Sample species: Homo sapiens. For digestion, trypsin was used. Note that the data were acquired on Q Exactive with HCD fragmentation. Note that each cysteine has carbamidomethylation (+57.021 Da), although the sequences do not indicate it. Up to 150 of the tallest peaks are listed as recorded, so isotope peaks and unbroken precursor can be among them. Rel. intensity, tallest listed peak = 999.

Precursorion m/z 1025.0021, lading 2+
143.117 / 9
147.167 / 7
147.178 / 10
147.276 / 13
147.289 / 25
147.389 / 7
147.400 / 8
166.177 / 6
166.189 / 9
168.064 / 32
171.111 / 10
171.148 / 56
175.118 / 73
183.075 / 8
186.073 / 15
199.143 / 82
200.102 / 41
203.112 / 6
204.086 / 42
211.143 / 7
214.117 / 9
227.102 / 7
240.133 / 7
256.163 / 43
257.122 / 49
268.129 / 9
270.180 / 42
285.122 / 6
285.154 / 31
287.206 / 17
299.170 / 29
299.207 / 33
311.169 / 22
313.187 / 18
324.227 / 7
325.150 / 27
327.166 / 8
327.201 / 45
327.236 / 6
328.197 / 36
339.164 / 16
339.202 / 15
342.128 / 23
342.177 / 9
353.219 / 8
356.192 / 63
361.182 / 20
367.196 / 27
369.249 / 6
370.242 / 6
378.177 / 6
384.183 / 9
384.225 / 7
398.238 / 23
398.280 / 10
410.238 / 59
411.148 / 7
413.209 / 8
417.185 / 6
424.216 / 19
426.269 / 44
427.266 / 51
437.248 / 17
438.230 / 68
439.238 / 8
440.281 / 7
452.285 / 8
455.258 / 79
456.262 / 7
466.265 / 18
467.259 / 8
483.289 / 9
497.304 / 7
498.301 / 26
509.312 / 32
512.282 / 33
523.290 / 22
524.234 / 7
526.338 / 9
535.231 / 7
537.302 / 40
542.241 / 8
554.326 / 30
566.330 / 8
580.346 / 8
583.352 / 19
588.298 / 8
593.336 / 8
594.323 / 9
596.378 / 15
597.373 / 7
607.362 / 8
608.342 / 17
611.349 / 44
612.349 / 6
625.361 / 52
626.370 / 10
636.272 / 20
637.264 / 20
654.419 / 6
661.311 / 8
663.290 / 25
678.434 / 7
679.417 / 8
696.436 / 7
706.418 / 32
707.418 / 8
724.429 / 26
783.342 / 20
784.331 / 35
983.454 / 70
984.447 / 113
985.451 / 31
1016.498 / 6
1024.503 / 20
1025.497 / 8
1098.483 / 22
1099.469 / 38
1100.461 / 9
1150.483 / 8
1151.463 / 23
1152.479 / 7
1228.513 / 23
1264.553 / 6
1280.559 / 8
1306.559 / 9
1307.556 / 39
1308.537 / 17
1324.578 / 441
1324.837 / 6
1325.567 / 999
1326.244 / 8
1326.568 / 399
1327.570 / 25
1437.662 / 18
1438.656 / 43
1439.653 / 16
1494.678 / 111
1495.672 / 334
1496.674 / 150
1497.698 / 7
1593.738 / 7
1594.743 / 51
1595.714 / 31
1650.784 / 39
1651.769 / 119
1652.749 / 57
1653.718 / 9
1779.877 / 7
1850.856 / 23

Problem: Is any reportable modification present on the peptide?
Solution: Yes, report formylation on T15 and oxidation on M16.

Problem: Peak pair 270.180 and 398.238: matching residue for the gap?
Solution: The residue matching the gap of 128.058 is glutamine (Q), residue mass 128.059.

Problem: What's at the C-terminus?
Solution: Arginine, symbol R.

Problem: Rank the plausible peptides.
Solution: VVAQGVGIPEDSIFT(+27.99)M(+15.99)ADR - 90%

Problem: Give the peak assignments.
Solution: int VA-CO = 143.117, int VA = 171.111, a2 = 171.148, y1 = 175.118, b2 = 199.143, int AQ = 200.102, int IP = 211.143, int GVG = 214.117, int PE = 227.102, int AQG = 257.122, b3 = 270.180, int QGV = 285.154, int VAQ = 299.170, int GVGI = 327.201, int PED = 342.128, int QGVG = 342.177, int VAQG = 356.192, y3 = 361.182, a4 = 370.242, b4 = 398.238, a5 = 427.266, b5-H2O = 437.248, b5-NH3 = 438.230, b5-NH3 isotope = 439.238, b5 = 455.258, b5 isotope = 456.262, a6 = 526.338, b6-NH3 = 537.302, int PEDSI = 542.241, b6 = 554.326, a7 = 583.352, b7-H2O = 593.336, b7-NH3 = 594.323, b7 = 611.349, b7 isotope = 612.349, y5 = 637.264, y11^2+ = 663.290, a8 = 696.436, b8-H2O = 706.418, b8-H2O isotope = 707.418, b8 = 724.429, y6 = 784.331, y8 = 984.447, y8 isotope = 985.451, p-NH3^2+ = 1016.498, y9 = 1099.469, y10 = 1228.513, y11-H2O = 1307.556, y11-NH3 = 1308.537, y11 = 1325.567, y11 isotope = 1326.568, y11 2nd isotope = 1327.570, y12 = 1438.656, y12 isotope = 1439.653, y13 = 1495.672, y13 isotope = 1496.674, y14 = 1594.743, y15 = 1651.769, y17 = 1850.856